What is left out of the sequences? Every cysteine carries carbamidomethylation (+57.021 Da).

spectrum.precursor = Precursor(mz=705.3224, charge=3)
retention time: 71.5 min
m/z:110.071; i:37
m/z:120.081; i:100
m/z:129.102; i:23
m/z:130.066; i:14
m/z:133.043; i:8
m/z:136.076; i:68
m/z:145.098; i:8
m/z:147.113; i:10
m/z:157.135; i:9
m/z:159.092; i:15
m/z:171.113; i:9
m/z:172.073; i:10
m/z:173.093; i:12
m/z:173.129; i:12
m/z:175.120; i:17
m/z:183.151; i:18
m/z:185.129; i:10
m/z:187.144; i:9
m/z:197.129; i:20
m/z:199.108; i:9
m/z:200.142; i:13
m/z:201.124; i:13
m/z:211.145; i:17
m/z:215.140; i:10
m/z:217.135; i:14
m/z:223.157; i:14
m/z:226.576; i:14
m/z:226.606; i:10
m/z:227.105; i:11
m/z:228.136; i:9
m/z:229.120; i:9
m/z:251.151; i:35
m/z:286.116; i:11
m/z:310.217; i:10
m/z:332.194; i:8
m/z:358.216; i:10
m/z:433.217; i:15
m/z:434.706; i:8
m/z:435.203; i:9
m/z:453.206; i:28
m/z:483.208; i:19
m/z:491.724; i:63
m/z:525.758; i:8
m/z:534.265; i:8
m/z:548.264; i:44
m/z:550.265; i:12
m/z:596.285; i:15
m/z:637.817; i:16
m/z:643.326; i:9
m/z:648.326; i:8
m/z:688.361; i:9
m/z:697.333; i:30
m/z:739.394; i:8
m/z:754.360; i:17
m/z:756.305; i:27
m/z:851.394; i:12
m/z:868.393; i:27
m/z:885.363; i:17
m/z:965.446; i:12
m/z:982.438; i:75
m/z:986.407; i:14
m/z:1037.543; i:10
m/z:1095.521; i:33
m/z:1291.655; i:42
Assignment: PLFFSFPEYTECYGNSR
Conf.: 0.95
Backbone bonds with an ion: 9 of 16 | Observed mass: 2112.945 Da
Peaks accounted for: y1 (175.120); y4 (433.217); y5 (596.285); y6 (756.305); y7 (885.363); y8 (986.407); b2 (211.145); b3 (358.216); b6 (739.394); a2 (183.151); imm. F (120.081); imm. C(cam) (133.043); imm. Y (136.076)

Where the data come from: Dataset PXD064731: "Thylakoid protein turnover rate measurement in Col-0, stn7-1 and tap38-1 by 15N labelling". Material from Arabidopsis thaliana was analysed. Experimental condition: strain: Col-0; genotype: wild type; treatment: 15N metabolic labelling. Digestion enzyme: trypsin. Instrument and fragmentation method: Orbitrap Exploris 240, HCD.